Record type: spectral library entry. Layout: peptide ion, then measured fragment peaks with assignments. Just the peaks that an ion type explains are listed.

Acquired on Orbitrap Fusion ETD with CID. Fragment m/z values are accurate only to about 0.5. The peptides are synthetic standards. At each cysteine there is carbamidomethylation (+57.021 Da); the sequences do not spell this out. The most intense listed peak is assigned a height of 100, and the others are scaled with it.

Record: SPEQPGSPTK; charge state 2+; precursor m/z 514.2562
(296.19,8) "b3-H2O"
(314.08,8) "b3"
(345.20,12) "y3"
(432.20,8) "y4"
(442.18,39) "b4"
(443.08,11) "b4 M+1"
(470.75,18) "y9²⁺"
(505.01,63) "precursor-H2O²⁺"
(586.26,100) "y6"
(587.28,28) "y6 M+1"
(683.31,9) "b7"
(714.47,15) "y7"
(843.44,15) "y8"
Probability correct: 0.99

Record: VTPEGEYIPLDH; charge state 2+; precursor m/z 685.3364
(481.27,10) "y4"
(585.37,100) "y10²⁺"
(594.35,3) "y5"
(613.31,2) "b6"
(676.09,16) "precursor-H2O²⁺"
(757.34,3) "y6"
(776.39,2) "b7"
(889.39,8) "b8"
(890.40,2) "b8 M+1"
(943.43,4) "y8"
(1169.57,6) "y10"
Probability correct: 0.99